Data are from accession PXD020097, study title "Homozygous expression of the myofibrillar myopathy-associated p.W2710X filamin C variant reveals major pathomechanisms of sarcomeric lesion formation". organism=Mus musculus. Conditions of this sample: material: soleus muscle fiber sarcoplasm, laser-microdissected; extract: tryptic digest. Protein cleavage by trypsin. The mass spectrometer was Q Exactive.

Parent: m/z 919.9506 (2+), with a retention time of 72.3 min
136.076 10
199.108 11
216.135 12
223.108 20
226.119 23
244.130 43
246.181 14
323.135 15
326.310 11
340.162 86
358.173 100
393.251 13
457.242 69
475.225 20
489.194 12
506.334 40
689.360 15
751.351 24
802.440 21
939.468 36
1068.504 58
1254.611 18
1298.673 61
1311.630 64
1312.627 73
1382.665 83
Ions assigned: y2 at 246.18 | y3 at 393.25 | y4 at 506.33 | y8 at 939.47 | y9 at 1068.50 | y11 at 1254.61 | y12 at 1311.63 | y13 at 1382.67 | b2 at 244.13 | b3 at 358.17 | b4 at 457.24 | b2-H2O at 226.12 | b3-H2O at 340.16 | a2 at 216.14 | y12 iso1 at 1312.63
Possible peptides:
#1 [Carbamidomethyl]-VSNVAGSVEC[Carbamidomethyl]SADLFVK [0.70]
#2 anything else [0.30]
Neutral mass: 1837.887 Da